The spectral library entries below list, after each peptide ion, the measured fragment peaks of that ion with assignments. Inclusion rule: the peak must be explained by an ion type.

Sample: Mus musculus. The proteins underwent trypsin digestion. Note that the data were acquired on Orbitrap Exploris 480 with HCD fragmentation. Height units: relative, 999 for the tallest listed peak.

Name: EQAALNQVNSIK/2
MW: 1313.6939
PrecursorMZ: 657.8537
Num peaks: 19
129.1022 369 y1-18
130.0861 123 y1-17
147.1127 276 y1
240.0978 789 b2-18
258.1091 295 b2
260.1960 121 y2
311.1348 999 b3-18
329.1454 148 b3
347.2283 114 y3
370.2094 258 internal AALN
461.2729 310 y4
529.3098 236 y10(2+)
560.3422 195 y5
688.4014 175 y6
785.4175 130 y7-17
802.4408 585 y7
915.5259 379 y8
986.5632 322 y9
1057.6006 371 y10
Confidence: almost certain

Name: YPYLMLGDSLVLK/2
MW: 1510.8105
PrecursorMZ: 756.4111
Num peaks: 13
129.1021 377 y1-18
130.0860 184 y1-17
136.0755 999 imm. Y
147.1126 392 y1
233.1282 519 a2
260.1971 210 y2
261.1231 606 b2
424.1859 186 b3
731.4286 259 y7
844.5188 262 y8
975.5547 402 y9
1088.6376 263 y10
1251.6958 213 y11
Confidence: almost certain

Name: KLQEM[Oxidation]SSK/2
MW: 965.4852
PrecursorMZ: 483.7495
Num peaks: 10
129.1021 999 y1-18
130.0866 290 y1-17
147.1130 257 y1
234.1451 186 y2
321.1776 193 y3
451.7509 134 prec-64(2+)
661.3192 113 y6-64
725.3123 99 y6
774.4009 232 y7-64
838.3966 192 y7
Confidence: almost certain